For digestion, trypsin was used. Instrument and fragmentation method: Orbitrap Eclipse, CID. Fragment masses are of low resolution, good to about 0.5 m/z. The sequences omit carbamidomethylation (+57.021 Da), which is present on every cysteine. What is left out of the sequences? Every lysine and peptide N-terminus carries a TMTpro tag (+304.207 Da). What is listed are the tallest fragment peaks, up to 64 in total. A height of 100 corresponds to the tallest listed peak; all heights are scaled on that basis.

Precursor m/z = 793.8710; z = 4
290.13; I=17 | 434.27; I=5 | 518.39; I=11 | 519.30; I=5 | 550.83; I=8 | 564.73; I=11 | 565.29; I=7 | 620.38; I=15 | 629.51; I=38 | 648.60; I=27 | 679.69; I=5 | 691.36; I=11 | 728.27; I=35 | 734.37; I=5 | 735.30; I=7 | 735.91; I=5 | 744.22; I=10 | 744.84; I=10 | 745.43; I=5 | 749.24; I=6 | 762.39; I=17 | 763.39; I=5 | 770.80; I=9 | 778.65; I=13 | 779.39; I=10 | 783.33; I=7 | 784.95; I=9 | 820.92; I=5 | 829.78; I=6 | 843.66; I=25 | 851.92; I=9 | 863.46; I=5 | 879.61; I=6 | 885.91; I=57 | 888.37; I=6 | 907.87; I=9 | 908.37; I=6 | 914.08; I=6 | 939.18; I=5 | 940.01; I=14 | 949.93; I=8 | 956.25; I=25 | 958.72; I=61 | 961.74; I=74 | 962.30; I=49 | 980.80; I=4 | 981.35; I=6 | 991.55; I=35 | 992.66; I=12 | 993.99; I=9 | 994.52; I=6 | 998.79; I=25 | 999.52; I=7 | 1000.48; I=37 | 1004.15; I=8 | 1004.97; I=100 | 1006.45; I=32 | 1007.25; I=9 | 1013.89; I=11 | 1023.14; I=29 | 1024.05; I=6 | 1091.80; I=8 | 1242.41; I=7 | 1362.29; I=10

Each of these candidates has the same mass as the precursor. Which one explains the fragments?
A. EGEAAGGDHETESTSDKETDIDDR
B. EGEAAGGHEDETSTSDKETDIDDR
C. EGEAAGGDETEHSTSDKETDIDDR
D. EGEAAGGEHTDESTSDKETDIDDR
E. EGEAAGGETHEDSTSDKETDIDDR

Which one? A, EGEAAGGDHETESTSDKETDIDDR.

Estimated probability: 0.99
Ions assigned: y2 = 290.13; b1 = 434.27; y4 = 518.39; y4 isotope = 519.30; b9²⁺ = 564.73; b3 = 620.38; b10²⁺ = 629.51; y8²⁺ = 648.60; b4 = 691.36; y16³⁺ = 728.27; y6 = 734.37; b12²⁺ = 744.22; b5 = 762.39; b5 isotope = 763.39; b17³⁺ = 770.80; y12²⁺ = 843.66; y21³⁺ = 851.92; y7 = 863.46; b20³⁺ = 885.91; y13²⁺ = 907.87; y14²⁺ = 958.72; b22³⁺ = 961.74; b8 = 991.55; b8 isotope = 992.66; b23³⁺ = 1000.48; y15²⁺ = 1023.14; y16²⁺ = 1091.80